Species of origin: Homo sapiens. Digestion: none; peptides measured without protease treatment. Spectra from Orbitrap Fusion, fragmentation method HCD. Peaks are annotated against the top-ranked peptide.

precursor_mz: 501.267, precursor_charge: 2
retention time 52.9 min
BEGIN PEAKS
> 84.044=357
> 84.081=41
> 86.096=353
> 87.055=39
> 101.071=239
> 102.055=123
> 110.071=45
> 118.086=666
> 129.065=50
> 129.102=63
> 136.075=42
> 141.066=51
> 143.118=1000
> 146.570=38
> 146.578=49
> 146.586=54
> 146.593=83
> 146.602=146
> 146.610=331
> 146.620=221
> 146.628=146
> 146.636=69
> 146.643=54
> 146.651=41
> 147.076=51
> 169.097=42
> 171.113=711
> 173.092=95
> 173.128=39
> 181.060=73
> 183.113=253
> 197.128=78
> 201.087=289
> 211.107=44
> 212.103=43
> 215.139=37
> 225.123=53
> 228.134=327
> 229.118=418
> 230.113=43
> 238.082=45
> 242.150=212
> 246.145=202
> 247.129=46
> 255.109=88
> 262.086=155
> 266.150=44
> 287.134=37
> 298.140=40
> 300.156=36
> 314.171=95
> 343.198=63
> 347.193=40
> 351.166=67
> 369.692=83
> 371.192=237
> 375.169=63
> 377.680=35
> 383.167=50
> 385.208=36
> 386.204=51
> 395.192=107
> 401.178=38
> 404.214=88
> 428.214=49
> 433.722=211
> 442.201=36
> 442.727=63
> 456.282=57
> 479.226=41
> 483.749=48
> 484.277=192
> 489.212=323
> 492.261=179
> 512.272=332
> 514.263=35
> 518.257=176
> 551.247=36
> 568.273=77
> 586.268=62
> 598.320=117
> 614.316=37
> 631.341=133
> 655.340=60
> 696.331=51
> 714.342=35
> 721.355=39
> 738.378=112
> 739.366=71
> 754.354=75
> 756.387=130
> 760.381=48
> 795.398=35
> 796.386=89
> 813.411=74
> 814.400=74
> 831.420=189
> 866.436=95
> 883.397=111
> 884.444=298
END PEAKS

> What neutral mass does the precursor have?
The expression (m/z − 1.00728) × 2 evaluates to 1000.519 Da.

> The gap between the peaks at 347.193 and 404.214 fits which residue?
The gap comes to 57.021. The residue that fits is glycine (G), residue mass 57.021.

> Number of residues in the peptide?
Residues: 10.

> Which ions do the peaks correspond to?
y1 +V 118.09
y2 +Q 246.15
y3 +T 347.19
y4 +G 404.21
y5 +N 518.26
y6 +L 631.34
y7 +E 760.38
y8 +A 831.42
b2 +AV 171.11
b3 +A 242.15
b4 +E 371.19
b5 +L 484.28
b6 +N 598.32
b7 +G 655.34
b8 +T 756.39
b9 +Q 884.44
y2-H2O 228.13
y2-NH3 229.12
y4-H2O 386.20
y6-NH3 614.32
y8-H2O 813.41
y8-NH3 814.40
b8-H2O 738.38
b8-NH3 739.37
b9-H2O 866.44
a2 143.12
a4 343.20
a5 456.28
precursor-H2O++ 492.26
int AE-CO 173.09
int AE 201.09
int TQ-H2O 212.10
int TQ 230.11
int GTQ 287.13
int VAE 300.16
int AEL 314.17
int NGTQ 401.18
int AELN 428.21
imm E-H2O 84.04
imm L/I 86.10
imm N 87.06
imm Q 101.07
imm E 102.06

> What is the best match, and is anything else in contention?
{"AVAELNGTQV": "99%"}

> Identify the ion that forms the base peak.
m/z 143.118 = a2; the first 2 residues (AV), charge 1+, minus CO.

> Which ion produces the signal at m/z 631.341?
The peak at m/z 631.341 is the ion y6, which here means the last 6 residues (LNGTQV), charge 1+.